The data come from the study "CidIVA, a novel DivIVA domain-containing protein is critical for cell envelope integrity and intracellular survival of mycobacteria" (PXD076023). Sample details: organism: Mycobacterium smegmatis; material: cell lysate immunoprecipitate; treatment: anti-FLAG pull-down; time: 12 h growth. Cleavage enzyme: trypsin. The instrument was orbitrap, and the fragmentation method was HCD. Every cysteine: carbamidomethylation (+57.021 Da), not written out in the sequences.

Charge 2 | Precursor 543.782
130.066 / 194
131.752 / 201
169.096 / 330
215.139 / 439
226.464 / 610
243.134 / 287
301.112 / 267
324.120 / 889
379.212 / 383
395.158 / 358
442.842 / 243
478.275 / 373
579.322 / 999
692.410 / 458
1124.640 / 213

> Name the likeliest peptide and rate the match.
{"[-17.0265]-QDPALTVGFR": "confident, 99%"}

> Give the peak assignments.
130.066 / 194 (?)
131.752 / 201 (?)
169.096 / 330 (int. PA)
215.139 / 439 (int. LT)
226.464 / 610 (?)
243.134 / 287 (?)
301.112 / 267 (?)
324.120 / 889 (b3)
379.212 / 383 (y3)
395.158 / 358 (b4)
442.842 / 243 (?)
478.275 / 373 (y4)
579.322 / 999 (y5)
692.410 / 458 (y6)
1124.640 / 213 (?)